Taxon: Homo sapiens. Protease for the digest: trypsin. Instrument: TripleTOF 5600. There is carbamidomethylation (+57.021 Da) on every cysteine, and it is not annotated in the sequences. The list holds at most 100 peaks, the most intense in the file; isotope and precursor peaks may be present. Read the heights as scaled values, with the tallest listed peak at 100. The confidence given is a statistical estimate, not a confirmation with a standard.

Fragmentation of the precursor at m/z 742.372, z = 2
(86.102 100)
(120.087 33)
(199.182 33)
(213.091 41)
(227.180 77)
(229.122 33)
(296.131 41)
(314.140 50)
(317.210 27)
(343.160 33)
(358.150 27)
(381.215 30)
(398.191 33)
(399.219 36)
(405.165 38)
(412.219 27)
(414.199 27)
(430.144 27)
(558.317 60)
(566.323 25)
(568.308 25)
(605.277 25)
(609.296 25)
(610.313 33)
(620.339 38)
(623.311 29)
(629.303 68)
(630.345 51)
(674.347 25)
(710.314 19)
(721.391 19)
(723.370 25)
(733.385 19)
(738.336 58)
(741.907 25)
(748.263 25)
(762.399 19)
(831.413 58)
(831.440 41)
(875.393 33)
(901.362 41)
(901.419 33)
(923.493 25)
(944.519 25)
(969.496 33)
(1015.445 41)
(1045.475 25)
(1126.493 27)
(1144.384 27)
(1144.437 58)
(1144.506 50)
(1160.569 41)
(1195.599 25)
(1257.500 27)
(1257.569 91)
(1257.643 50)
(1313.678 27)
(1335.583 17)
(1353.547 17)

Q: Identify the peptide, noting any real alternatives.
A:
  LLLENYEEYAAR (90%)

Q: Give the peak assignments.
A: 1257.569 -> y(10) | 629.303 -> y(10)++ | 738.336 -> y(6) | 1144.506 -> y(9) | 1015.445 -> y(8) | 199.182 -> a(2) | 901.419 -> y(7) | 1126.493 -> y(9)-H2O | 566.323 -> b(5)-NH3 | 609.296 -> y(5)

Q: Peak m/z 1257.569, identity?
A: Ion y(10) is the peak at m/z 1257.569: the last 10 residues (LENYEEYAAR), charge 1+.